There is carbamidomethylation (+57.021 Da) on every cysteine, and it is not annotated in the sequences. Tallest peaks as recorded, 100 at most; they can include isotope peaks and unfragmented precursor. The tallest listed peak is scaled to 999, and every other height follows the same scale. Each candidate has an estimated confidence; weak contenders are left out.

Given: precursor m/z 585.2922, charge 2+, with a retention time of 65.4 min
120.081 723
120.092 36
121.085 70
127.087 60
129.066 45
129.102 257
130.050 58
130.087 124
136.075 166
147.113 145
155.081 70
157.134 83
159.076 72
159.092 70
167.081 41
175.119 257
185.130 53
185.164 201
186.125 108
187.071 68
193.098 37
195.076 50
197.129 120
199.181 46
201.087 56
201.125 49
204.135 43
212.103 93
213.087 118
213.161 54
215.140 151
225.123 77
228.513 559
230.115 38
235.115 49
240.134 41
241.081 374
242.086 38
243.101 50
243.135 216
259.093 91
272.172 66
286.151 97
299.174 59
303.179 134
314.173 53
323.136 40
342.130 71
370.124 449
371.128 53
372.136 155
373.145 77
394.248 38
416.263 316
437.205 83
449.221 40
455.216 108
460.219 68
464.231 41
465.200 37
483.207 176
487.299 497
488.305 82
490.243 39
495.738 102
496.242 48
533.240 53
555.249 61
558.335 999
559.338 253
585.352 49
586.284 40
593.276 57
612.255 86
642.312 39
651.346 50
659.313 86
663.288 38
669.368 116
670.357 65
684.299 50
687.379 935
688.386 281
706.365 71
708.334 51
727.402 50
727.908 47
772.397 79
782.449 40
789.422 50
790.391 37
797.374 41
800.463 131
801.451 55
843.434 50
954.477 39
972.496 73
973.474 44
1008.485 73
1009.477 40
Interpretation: (pyro)-QEELEAALQR
Assignment confidence: very strong, 99%
Chemical formula: C49H80N14O19; Error: -2.2 ppm; Explained intensity: 53%; Bonds covered: 8 of 9; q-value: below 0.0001; Protein: Keratin, type II cytoskeletal 7 (KRT7, P08729); Location: 354-363; Organism: Homo sapiens; Neutral mass: 1168.570 Da; Order taken from the database: Q1-E2
Peaks accounted for: internal-AL-CO at 157.134, y1 at 175.119, internal-AL at 185.130, internal-EA at 201.087, a2 at 213.087, internal-EL-CO at 215.140, internal-EL-H2O at 225.123, b2 at 241.081, b2 isotope at 242.086, internal-EL at 243.135, internal-EE at 259.093, y2-NH3 at 286.151, y2 at 303.179, internal-LEA at 314.173, a3 at 342.130, b3 at 370.124, b3 isotope at 371.128, y3 at 416.263, a4 at 455.216, b4-H2O at 465.200, b4 at 483.207, y4 at 487.299, y4 isotope at 488.305, y5 at 558.335, y5 isotope at 559.338, b5 at 612.255, y6-H2O at 669.368, y6-NH3 at 670.357, y6 at 687.379, y6 isotope at 688.386, y7-H2O at 782.449, y7 at 800.463

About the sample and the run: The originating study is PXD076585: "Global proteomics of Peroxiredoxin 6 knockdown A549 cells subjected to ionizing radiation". In terms of species, the sample is from Homo sapiens. The sample: strain: A549; material: cells. Digestion was done with trypsin. Fragmentation was carried out by HCD, with Orbitrap Exploris 480 as the instrument.